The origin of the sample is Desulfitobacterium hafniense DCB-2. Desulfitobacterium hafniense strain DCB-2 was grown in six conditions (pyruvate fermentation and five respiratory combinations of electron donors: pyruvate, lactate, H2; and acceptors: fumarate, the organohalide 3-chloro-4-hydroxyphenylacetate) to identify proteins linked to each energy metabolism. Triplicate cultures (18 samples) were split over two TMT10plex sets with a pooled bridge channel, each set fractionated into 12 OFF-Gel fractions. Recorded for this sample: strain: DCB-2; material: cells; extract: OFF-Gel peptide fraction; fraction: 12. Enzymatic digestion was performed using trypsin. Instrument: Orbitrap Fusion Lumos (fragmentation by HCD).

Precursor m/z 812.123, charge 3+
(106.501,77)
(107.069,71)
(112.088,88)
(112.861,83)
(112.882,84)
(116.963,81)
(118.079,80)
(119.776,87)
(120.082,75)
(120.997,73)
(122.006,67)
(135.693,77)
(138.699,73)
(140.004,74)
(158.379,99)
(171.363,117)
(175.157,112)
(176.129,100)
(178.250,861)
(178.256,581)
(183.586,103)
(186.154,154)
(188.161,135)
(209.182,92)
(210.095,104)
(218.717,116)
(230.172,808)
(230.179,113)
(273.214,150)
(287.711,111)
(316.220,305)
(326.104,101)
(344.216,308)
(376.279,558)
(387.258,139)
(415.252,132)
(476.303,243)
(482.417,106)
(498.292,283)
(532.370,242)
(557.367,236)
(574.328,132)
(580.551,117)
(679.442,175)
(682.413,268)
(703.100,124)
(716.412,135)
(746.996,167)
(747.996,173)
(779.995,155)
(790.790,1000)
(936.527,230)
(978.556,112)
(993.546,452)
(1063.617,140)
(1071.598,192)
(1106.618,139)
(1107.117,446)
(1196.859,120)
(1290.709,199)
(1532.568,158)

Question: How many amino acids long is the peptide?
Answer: Length: 18 residues.

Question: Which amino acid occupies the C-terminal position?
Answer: K = lysine.

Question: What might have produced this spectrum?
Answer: [+229.1629]-NAM[+15.9949]IALREPSLGPC[+57.0215]FGVK[+229.1629]
Confidence: confident

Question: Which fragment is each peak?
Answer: [(112.09, "imm R-17"), (120.08, "imm F"), (230.17, "whole tag"), (316.22, "a1"), (344.22, "b1"), (376.28, "y1"), (387.26, "a2"), (415.25, "b2"), (498.29, "b3-64"), (532.37, "y3"), (679.44, "y4"), (682.41, "b5-64"), (790.79, "prec-64^3+"), (936.53, "y6"), (993.55, "y7"), (1106.62, "y8"), (1290.71, "y10")]

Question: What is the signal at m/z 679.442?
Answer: You are looking at y4 at m/z 679.442, which corresponds to the last 4 residues (FGVK), charge 1+.

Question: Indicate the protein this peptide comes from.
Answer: Formate--tetrahydrofolate ligase 1 (fhs1, Q251P8), residues 88 to 105.

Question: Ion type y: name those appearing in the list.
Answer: y1, y3, y4, y6, y7, y8 and y10.

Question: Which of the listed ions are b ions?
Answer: b1 and b2.